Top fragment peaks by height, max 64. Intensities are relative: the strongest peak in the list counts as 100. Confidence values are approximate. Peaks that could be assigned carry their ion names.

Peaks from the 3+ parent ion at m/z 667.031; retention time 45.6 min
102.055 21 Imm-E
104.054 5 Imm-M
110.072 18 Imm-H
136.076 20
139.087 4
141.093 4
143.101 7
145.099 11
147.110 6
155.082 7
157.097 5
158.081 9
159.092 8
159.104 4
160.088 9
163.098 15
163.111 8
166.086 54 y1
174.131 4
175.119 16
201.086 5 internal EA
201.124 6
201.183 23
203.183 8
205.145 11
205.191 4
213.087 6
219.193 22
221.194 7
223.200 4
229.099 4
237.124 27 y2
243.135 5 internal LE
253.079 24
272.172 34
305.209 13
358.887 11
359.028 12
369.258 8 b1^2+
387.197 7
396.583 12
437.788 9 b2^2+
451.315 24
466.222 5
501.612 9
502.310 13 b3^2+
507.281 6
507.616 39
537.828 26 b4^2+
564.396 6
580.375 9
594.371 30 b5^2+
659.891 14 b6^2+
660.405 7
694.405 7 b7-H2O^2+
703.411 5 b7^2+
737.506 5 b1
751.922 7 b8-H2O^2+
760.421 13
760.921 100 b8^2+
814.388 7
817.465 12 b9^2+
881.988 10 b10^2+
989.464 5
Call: (itraq8)-K(itraq8)HEALMSDLEAF - 0.99
Calculated mass: 1998.0706 Da
Backbone bonds with an ion: 11 of 11
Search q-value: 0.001
Protein: Spectrin alpha chain (C7M84_018870, A0A3R7LUE4)
Taxon: Penaeus vannamei
Neutral mass: 1998.071 Da
Order taken from the database: none

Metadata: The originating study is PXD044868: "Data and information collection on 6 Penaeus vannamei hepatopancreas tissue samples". Organism: Penaeus vannamei. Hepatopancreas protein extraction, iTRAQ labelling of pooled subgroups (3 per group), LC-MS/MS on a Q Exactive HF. Sample details: material: hepatopancreas; treatment: white spot syndrome virus infection; time: 12 h post infection. Protease for the digest: trypsin. The mass spectrometer used for acquisition was Q Exactive HF.